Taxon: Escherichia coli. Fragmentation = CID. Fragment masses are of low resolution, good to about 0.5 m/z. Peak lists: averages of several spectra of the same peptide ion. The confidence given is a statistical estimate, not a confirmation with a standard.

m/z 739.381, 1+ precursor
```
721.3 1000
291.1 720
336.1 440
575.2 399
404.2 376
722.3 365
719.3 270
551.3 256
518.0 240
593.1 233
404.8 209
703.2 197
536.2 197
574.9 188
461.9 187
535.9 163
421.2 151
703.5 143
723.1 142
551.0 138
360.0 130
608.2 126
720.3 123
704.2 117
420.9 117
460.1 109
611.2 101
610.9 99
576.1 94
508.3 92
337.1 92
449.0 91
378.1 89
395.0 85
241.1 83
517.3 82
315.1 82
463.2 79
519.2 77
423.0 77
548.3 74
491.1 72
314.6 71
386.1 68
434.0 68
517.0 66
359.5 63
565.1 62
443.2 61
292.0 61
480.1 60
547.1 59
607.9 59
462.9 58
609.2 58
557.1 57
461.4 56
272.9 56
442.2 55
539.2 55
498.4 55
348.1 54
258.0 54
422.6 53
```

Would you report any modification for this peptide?
Modifications to report: none.

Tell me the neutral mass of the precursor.
By the relation M = (m/z − 1.00728) × 1, M is 738.374 Da.

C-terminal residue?
That is lysine (K).

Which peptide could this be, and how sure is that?
MGFLSGK
Posterior probability: 99%
Competing matches: -

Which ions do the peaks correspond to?
- y3, 291.1
- b3, 336.1
- y4, 404.2
- a4, 421.2
- b5, 536.2
- y5, 551.3
- b6-H2O, 575.2
- b6-H2O 13C, 576.1
- y6, 608.2
- y6 13C, 609.2
- precursor-H2O, 721.3

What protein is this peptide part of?
Enoyl-[acyl-carrier-protein] reductase [NADH] FabI (fabI, P0AEK4), residues 1 to 7.